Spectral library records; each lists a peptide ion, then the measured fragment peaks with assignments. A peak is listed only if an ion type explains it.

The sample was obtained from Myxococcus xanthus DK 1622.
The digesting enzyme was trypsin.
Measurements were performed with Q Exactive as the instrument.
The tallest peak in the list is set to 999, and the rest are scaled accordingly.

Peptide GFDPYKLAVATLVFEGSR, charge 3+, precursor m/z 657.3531
136.076	229	immonium Y
143.118	74	internal AV-CO
155.082	75	internal AT-H2O
158.093	70	y1-NH3
171.113	69	internal AV
173.093	58	internal AT
175.120	352	y1
177.102	286	a2
185.129	99	internal LA
185.165	120	internal LV-CO
187.071	77	internal EG
187.145	105	internal TL-CO
197.129	64	internal TL-H2O
205.098	206	b2
213.160	87	internal LV
215.139	255	internal TL
242.149	488	internal AVA
298.141	61	y5++
302.147	78	y3-NH3
319.171	393	y3
320.123	80	b3
355.234	60	internal LAVA
389.218	105	internal PYK
448.215	288	y4
595.284	999	y5
672.403	96	internal PYKLAV
694.354	854	y6
807.440	196	y7
892.449	228	b8
908.483	281	y8
961.517	104	y9-H2O
979.523	189	y9
991.529	71	b9
1145.595	96	b11-H2O
ID confidence: high, 99%

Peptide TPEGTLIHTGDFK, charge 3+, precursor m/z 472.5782
101.108	66	immonium K
102.055	148	immonium E
110.072	774	immonium H
120.081	392	immonium F
129.102	999	y1-H2O
130.086	356	y1-NH3
147.113	730	y1
171.113	410	a2
199.108	559	b2
227.103	261	internal PE
239.114	66	internal HT
274.102	81	internal TGD
276.171	114	y2-H2O
284.124	73	internal PEG
288.116	68	internal EGT
294.181	981	y2
352.671	99	y6++
385.171	69	b4
411.162	256	internal HTGD
438.895	118	y12+++
466.229	89	y4
498.256	86	internal PEGTL
544.790	110	y10++
567.276	232	y5
600.309	85	y11-H2O++
609.312	73	y11++
686.330	74	y6-H2O
704.336	255	y6
817.424	103	y7
ID confidence: high, 99%

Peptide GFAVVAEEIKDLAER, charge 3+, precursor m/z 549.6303
120.081	866	immonium F
143.118	237	internal AV-CO
171.113	315	internal AV
173.092	36	internal AE-CO
175.118	248	y1
177.102	999	a2
201.087	106	internal AE
205.097	656	b2
215.139	233	internal EI-CO
243.134	155	internal EI
270.181	65	internal AVV
276.135	311	b3
300.156	44	internal VAE
330.128	62	internal AEE
347.210	38	a4
375.202	57	b4
429.201	39	internal VAEE
488.282	134	y4
551.789	68	y9++
587.310	170	y10++
603.310	187	y5
636.842	269	b12++
686.378	125	y12++
721.896	140	y13++
731.407	196	y6
844.486	193	y7
973.530	115	y8
1102.567	131	y9
1173.594	218	y10
ID confidence: high, 99%